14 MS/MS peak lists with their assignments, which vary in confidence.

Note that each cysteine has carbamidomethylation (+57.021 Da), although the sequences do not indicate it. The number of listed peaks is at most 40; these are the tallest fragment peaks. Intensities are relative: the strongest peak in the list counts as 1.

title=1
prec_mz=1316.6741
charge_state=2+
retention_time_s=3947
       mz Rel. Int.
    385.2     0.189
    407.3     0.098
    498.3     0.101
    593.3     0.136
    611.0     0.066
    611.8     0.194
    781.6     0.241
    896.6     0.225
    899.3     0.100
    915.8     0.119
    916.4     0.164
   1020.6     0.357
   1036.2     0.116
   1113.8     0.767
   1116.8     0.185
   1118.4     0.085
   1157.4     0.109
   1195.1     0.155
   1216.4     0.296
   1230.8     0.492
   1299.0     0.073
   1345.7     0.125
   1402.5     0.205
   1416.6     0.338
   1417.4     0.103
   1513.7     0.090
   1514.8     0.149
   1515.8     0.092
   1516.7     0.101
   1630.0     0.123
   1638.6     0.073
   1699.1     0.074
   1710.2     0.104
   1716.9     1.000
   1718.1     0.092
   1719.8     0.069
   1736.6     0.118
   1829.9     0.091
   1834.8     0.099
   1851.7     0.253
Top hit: NEYWPLISNVADNGYDGLLIIPR
Chance of being right: 0.99
Molecular formula: C121H182N30O36 | Share of listed intensity explained: 83% | Bond coverage: 14 of 22 | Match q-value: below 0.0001 | Order not shown by the fragments: N1-E2, P5-L6, N9-V10, G14-Y15, G17-L19, I21-R23
Fragment ions:
385.2,y3
498.3,y4
781.6,y7
896.6,y8
1116.8,y10
1230.8,y11
1345.7,y12
1416.6,y13
1630.0,y15
1716.9,y16
1829.9,y17
915.8,y17++
1020.6,y19++
1113.8,y20++
1195.1,y21++
407.3,b3
593.3,b4
916.4,b7
1216.4,b10
1402.5,b12
1516.7,b13
1736.6,b15
1851.7,b16
1699.1,y16-H2O
899.3,b7-NH3
1719.8,b15-NH3
1834.8,b16-NH3
1718.1,y16 13C

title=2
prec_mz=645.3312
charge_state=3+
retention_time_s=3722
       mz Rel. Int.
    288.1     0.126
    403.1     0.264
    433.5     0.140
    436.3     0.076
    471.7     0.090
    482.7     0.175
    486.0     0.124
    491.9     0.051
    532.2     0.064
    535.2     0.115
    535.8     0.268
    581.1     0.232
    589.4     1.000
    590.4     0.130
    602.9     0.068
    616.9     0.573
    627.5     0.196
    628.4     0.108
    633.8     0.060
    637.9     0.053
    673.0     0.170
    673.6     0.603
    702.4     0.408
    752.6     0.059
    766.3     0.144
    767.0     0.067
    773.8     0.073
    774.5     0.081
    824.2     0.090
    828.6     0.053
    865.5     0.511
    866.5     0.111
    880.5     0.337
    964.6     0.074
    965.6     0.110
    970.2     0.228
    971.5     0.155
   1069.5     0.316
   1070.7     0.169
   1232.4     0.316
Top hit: AGPASDQFPVVYIWDIR
Chance of being right: 0.99
Molecular formula: C91H132N22O25 | Share of listed intensity explained: 80% | Bond coverage: 9 of 16 | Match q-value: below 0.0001 | Order not shown by the fragments: A1-F8
Fragment ions:
288.1,y2
403.1,y3
589.4,y4
702.4,y5
865.5,y6
433.5,y6++
964.6,y7
482.7,y7++
532.2,y8++
581.1,y9++
774.5,b8
436.3,b9++
970.2,b10
486.0,b10++
1069.5,b11
535.2,b11++
1232.4,b12
616.9,b12++
673.6,b13++
766.3,b14++
824.2,b15++
880.5,b16++
590.4,y4 13C
866.5,y6 13C
1070.7,b11 13C

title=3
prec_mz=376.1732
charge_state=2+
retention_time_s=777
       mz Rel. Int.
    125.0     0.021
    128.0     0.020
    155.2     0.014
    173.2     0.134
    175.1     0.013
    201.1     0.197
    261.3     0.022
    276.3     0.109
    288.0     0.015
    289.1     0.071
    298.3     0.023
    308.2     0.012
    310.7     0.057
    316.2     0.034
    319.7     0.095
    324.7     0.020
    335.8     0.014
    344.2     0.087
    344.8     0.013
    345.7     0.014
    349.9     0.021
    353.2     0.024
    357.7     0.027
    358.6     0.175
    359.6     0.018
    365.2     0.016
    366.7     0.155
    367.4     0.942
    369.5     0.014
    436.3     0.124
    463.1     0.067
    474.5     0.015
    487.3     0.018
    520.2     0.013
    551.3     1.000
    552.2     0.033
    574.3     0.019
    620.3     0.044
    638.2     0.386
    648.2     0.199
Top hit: LSDM[Oxidation]GGR
Chance of being right: 0.99
Molecular formula: C28H50N10O12S | Share of listed intensity explained: 77% | Bond coverage: 4 of 6 | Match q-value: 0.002 | Order not shown by the fragments: G5-R7
Fragment ions:
289.1,y3
436.3,y4
551.3,y5
276.3,y5++
638.2,y6
319.7,y6++
201.1,b2
316.2,b3
463.1,b4
620.3,y6-H2O
310.7,y6-H2O++
298.3,b3-H2O
173.2,a2
367.4,precursor-H2O++
552.2,y5 13C

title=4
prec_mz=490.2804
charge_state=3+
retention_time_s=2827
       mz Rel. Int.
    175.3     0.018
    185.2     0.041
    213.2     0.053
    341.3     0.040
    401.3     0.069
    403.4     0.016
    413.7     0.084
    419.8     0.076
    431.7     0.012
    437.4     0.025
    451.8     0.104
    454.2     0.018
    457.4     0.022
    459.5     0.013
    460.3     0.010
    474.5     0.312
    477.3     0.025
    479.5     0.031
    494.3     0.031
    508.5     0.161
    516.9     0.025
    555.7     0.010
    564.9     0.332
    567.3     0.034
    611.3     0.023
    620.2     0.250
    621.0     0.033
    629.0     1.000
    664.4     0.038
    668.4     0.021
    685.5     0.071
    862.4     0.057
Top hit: VLQILTHGIGFDR
Chance of being right: 0.99
Molecular formula: C67H109N19O18 | Share of listed intensity explained: 79% | Bond coverage: 10 of 12 | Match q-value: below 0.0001 | Order not shown by the fragments: F11-R13
Fragment ions:
494.3,y4
664.4,y6
401.3,y7++
451.8,y8++
508.5,y9++
564.9,y10++
629.0,y11++
685.5,y12++
213.2,b2
341.3,b3
567.3,b5
668.4,b6
862.4,b8
516.9,b10++
413.7,y11-H2O+++
185.2,a2
620.2,y11-H2O++ or y11-NH3++

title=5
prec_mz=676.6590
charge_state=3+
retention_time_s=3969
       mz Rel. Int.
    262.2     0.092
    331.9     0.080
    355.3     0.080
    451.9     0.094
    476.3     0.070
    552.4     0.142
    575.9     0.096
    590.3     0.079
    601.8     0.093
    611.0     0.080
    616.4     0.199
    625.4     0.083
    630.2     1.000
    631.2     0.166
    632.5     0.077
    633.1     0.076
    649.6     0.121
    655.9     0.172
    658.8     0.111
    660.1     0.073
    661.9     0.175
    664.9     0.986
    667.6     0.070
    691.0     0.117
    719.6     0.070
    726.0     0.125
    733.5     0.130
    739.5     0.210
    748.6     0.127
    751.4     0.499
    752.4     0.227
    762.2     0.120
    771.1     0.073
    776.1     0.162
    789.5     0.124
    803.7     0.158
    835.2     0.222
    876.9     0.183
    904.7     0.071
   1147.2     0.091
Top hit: M[Oxidation]SLVMAWVETIAQEM[Oxidation]TR
Chance of being right: 0.45
Other possibilities: MSLVM[Oxidation]AWVETIAQEM[Oxidation]TR - 0.45
Fragment ions (best match):
552.4,y4
751.4,y6
726.0,y12++
649.6,b6
803.7,b14++
876.9,b15++
733.5,y6-H2O
630.2,b11-H2O++
752.4,y6 13C

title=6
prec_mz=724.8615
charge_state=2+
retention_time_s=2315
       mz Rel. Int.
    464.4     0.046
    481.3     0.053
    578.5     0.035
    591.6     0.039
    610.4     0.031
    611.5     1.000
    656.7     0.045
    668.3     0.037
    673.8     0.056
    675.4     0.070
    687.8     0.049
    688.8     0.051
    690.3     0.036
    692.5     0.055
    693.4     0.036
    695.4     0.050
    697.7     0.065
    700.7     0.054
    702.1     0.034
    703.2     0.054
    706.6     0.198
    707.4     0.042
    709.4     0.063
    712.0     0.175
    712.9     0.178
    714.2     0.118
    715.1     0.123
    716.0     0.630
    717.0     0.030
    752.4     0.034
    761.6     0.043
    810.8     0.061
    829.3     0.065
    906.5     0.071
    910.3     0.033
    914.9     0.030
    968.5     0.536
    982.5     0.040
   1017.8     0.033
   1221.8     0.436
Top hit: QVPGVPEFEYQR
Chance of being right: 0.90
Molecular formula: C66H97N17O20 | Share of listed intensity explained: 57% | Bond coverage: 2 of 11 | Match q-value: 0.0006 | Order not shown by the fragments: Q1-V2, P3-V5, P6-R12
Fragment ions:
968.5,y7
1221.8,y10
611.5,y10++
481.3,b5
464.4,b5-NH3
690.3,b7-NH3
716.0,precursor-H2O++

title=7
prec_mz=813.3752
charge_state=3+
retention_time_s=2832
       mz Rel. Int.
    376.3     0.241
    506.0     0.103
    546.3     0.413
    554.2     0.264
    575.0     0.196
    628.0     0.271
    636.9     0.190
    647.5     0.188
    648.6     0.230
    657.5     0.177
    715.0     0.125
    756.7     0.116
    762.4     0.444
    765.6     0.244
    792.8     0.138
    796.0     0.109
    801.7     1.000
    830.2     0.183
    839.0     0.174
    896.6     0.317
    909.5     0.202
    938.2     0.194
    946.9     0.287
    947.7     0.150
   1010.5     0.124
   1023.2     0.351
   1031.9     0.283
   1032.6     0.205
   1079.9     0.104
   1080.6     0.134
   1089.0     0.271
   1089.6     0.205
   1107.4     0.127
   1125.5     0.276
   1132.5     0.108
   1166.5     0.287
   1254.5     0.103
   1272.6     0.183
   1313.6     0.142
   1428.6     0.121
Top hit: FGVAHIYNTYFDTM[Oxidation]DTGLNSR
Chance of being right: 0.99
Molecular formula: C108H156N28O35S | Share of listed intensity explained: 71% | Bond coverage: 11 of 20 | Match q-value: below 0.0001 | Order not shown by the fragments: F1-A4, H5-Y10, G17-L18
Fragment ions:
376.3,y3
546.3,y5
647.5,y6
762.4,y7
909.5,y8
1010.5,y9
506.0,y9++
1125.5,y10
1272.6,y11
636.9,y11++
1032.6,y17++
1166.5,b10
1313.6,b11
657.5,b11++
1428.6,b12
715.0,b12++
765.6,b13++
839.0,b14++
896.6,b15++
946.9,b16++
1031.9,b18++
1089.0,b19++
1132.5,b20++
554.2,y10-H2O++
628.0,y11-H2O++
575.0,b10-H2O++
648.6,b11-H2O++
1023.2,b18-H2O++

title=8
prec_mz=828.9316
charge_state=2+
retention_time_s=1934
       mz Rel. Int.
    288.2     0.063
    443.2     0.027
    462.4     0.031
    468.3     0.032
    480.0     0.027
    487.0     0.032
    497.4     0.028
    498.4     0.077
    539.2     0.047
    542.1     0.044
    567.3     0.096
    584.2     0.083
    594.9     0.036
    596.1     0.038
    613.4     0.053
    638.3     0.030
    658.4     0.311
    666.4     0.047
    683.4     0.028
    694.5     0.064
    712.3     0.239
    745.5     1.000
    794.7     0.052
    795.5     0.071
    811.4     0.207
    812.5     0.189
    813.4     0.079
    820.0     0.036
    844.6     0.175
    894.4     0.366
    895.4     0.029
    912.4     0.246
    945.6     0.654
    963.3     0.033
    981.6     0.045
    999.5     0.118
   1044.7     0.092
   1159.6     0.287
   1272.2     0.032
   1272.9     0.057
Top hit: AGQQIDVTVSPVESAR
Chance of being right: 0.99
Molecular formula: C69H117N21O26 | Share of listed intensity explained: 75% | Bond coverage: 8 of 15 | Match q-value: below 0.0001 | Order not shown by the fragments: A1-Q4, P11-V12, E13-R16
Fragment ions:
462.4,y4
658.4,y6
745.5,y7
844.6,y8
945.6,y9
1044.7,y10
1159.6,y11
1272.9,y12
498.4,b5
613.4,b6
712.3,b7
912.4,b9
999.5,b10
694.5,b7-H2O
795.5,b8-H2O
894.4,b9-H2O
981.6,b10-H2O
820.0,precursor-H2O++

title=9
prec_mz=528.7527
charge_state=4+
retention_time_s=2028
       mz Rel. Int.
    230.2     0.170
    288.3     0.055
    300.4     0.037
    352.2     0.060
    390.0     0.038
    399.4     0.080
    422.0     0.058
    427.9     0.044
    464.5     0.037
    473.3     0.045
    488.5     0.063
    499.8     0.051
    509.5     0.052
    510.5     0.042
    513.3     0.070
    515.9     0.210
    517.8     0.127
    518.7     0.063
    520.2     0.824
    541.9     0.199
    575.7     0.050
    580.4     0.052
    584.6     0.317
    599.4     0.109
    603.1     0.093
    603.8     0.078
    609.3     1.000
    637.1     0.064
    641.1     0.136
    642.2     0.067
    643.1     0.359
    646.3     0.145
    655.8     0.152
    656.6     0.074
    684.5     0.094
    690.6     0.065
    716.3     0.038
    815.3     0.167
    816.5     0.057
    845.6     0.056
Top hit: WTSDDKVINPNGWAESHR
Chance of being right: 0.99
Molecular formula: C92H134N28O30 | Share of listed intensity explained: 49% | Bond coverage: 8 of 17 | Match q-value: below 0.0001 | Order not shown by the fragments: S3-D4, D5-K6, N9-W13, A14-E15, S16-R18
Fragment ions:
399.4,y3
599.4,y5
584.6,y10++
641.1,y11++
690.6,y12++
541.9,y14+++
609.3,y16+++
643.1,y17+++
288.3,b2
603.1,y16-H2O+++
716.3,b6-NH3
815.3,b7-NH3
816.5,b7-NH3 13C

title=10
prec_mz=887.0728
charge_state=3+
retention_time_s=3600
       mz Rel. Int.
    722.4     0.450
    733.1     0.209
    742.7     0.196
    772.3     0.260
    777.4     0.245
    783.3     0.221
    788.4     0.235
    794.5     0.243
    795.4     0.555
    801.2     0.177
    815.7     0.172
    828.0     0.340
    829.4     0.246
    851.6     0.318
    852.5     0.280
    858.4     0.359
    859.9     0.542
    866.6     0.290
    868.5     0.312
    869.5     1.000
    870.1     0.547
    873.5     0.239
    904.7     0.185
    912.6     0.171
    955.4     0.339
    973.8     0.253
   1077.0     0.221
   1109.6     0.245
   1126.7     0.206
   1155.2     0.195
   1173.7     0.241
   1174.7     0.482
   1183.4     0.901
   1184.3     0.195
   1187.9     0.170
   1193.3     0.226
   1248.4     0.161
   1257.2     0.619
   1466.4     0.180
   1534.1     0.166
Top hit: M[Oxidation]SSWTNSYTVGSSALSDFPM[Oxidation]AIFK
Chance of being right: 0.90
Molecular formula: C118H175N27O39S2 | Share of listed intensity explained: 33% | Bond coverage: 5 of 23 | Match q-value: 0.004 | Order not shown by the fragments: M1-W4, T5-V10, G11-D17, P19-I22, F23-K24
Fragment ions:
722.4,y6
869.5,y7
1077.0,y20++
1173.7,b10
1183.4,b22++
851.6,y7-H2O
955.4,b8-H2O
829.4,b16-H2O++
1174.7,b22-H2O++

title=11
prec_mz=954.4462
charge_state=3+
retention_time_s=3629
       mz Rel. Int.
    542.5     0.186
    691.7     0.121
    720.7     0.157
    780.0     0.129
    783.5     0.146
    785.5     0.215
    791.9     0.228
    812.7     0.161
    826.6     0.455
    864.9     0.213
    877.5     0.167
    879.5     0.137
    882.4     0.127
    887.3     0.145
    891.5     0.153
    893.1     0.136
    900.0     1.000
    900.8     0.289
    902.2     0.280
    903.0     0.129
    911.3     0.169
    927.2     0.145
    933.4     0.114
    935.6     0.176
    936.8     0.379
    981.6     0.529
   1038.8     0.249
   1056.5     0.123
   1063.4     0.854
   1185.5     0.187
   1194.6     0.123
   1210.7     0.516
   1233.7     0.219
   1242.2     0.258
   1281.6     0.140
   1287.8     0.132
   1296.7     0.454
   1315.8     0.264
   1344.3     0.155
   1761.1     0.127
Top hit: GVLPETHLPLFM[Oxidation]NDAFYDQDYFGR
Chance of being right: 0.90
Molecular formula: C132H185N31O39S | Share of listed intensity explained: 57% | Bond coverage: 10 of 23 | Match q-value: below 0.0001 | Order not shown by the fragments: V2-L3, P4-D14, Q19-D20, G23-R24
Fragment ions:
542.5,y4
785.5,y6
1063.4,y8
1210.7,y9
1281.6,y10
1296.7,y21++
864.9,y21+++
935.6,y23+++
826.6,b15++
900.0,b16++
981.6,b17++
1242.2,b21++
1315.8,b22++
882.4,y7-H2O
1287.8,y21-H2O++
1344.3,b23++ or y22-H2O++

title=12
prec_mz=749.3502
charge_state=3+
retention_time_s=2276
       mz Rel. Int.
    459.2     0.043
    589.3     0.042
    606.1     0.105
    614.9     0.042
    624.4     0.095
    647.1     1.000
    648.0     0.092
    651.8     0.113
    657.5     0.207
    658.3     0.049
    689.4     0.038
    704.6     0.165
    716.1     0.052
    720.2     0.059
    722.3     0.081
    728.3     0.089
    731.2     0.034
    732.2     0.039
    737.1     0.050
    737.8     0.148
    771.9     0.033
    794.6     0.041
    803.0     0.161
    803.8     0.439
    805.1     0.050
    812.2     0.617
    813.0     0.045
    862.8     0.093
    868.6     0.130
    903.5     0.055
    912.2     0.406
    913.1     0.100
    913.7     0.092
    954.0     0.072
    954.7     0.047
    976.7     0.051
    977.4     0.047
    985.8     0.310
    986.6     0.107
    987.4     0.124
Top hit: YLM[Oxidation]SLQSDPYM[Oxidation]FHQANLR
Chance of being right: 0.90
Molecular formula: C99H148N26O30S2 | Share of listed intensity explained: 56% | Bond coverage: 6 of 17 | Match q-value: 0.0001 | Order not shown by the fragments: Y1-L2, Q6-S7, P9-R18
Fragment ions:
647.1,y10++
704.6,y11++
812.2,y13++
868.6,y14++
912.2,y15++
985.8,y16++
657.5,y16+++
624.4,b5
803.0,y13-H2O++

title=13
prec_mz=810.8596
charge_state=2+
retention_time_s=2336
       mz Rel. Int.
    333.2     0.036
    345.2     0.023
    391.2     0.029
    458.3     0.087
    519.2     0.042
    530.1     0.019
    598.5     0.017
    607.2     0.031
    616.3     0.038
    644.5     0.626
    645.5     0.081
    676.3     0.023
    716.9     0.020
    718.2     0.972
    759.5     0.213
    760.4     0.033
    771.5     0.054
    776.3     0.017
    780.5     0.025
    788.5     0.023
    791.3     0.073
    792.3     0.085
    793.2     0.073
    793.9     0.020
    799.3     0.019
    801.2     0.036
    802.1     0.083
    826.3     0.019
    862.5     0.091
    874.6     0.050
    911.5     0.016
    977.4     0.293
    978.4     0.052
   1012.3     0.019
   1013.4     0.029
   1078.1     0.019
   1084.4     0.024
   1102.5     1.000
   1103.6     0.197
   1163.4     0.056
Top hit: ADFGKPMDDWPGER
Chance of being right: 0.99
Molecular formula: C71H101N19O23S | Share of listed intensity explained: 83% | Bond coverage: 8 of 13 | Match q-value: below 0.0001 | Order not shown by the fragments: A1-D2, F3-G4, P11-R14
Fragment ions:
458.3,y4
759.5,y6
874.6,y7
1102.5,y9
718.2,y12++
391.2,b4
519.2,b5
616.3,b6
862.5,b8
977.4,b9
1163.4,b10
1084.4,y9-H2O
644.5,y5 or y11++
802.1,precursor-H2O++
760.4,y6 13C
978.4,b9 13C
1103.6,y9 13C

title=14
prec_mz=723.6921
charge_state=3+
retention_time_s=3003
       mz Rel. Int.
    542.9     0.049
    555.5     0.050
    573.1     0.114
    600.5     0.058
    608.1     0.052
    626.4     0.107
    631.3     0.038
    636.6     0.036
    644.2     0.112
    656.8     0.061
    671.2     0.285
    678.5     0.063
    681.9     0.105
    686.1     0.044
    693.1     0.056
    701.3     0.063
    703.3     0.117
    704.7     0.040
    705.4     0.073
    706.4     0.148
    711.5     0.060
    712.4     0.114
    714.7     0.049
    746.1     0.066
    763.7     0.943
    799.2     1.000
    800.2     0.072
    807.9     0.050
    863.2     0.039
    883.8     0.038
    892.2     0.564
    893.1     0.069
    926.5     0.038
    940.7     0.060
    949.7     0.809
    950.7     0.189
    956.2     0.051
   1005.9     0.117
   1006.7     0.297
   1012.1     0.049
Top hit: GTIDWAGGVIDWEHEDIKK
Chance of being right: 0.99
Molecular formula: C98H145N25O31 | Share of listed intensity explained: 67% | Bond coverage: 9 of 18 | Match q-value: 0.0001 | Order not shown by the fragments: G1-T2, I10-K18
Fragment ions:
656.8,y10++
706.4,y11++
763.7,y13++
799.2,y14++
892.2,y15++
949.7,y16++
1005.9,y17++
671.2,y17+++
573.1,b5
644.2,b6
701.3,b7
1012.1,b18++

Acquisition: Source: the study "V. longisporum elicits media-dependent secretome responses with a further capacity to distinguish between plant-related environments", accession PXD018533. Derived from Verticillium longisporum. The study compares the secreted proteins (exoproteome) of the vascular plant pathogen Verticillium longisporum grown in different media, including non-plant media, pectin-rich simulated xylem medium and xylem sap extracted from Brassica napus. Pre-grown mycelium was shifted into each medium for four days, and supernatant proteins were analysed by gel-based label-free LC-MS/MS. Sample details: strain: Vl43; material: culture supernatant (exoproteome); medium: simulated xylem medium; time: 4 days in test medium after 4 days pre-culture. The proteins were cleaved with trypsin. Data were collected with CID fragmentation on LTQ Orbitrap Velos. Fragments were measured at unit resolution, so match them within 0.5 m/z.